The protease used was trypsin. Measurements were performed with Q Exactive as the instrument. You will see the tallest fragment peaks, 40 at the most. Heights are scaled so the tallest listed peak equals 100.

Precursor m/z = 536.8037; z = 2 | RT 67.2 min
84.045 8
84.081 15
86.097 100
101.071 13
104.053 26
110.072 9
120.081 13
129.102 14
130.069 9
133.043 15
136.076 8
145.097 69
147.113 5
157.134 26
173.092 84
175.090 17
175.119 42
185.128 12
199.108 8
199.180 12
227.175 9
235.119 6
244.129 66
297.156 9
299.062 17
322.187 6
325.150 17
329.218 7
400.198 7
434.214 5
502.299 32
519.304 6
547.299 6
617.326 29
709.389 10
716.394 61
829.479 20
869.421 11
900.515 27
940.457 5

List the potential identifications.
1) TAAIVDVLDR: firm, 99%

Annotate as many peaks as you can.
86.097	immonium L/I
145.097	a2
157.134	int(AI-CO)
173.092	b2
175.119	y1
185.128	int(AI)
244.129	b3
502.299	y4
617.326	y5
716.394	y6
829.479	y7
900.515	y8

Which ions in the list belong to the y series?
y1, y4, y5, y6, y7 and y8.

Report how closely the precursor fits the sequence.
Expected m/z 536.8035; deviation +0.4 ppm.